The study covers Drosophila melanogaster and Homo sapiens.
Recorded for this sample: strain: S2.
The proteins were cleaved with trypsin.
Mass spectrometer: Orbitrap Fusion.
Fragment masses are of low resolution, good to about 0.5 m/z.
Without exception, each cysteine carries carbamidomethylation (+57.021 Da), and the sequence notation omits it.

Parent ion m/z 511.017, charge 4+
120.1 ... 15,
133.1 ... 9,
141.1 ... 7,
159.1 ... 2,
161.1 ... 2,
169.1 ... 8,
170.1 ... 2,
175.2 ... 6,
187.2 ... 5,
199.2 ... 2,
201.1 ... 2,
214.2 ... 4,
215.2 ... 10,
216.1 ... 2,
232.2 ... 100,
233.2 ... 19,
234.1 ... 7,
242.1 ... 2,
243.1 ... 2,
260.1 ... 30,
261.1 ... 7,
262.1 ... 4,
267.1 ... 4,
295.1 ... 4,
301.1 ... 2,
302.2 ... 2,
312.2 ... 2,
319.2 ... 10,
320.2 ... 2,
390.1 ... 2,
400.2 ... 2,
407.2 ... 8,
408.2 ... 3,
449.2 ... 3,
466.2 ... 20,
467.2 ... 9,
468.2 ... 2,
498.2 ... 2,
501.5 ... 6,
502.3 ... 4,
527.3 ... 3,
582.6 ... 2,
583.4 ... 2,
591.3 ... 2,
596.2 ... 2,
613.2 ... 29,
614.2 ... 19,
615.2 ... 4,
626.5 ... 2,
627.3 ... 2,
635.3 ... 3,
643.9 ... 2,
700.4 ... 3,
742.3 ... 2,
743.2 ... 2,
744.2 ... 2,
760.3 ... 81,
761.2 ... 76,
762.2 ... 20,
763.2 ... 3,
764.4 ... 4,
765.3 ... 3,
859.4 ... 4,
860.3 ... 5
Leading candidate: VSNVIEFAQEALNKGEHR (probable, 90%)
PTMs: none
Molecular formula: C88H141N27O29
Matched intensity: 12%
Measured neutral mass: 2040.039 Da
Stretches of unproven order: V1-S2, V4-E6, F7-Q9, E10-H17
Ions assigned:
175.2  y_1
527.3  y_9^2
700.4  y_12^2
187.2  b_2
301.1  b_3
613.2  y_16-H2O^3
169.1  b_2-H2O
159.1  a_2
120.1  imm. F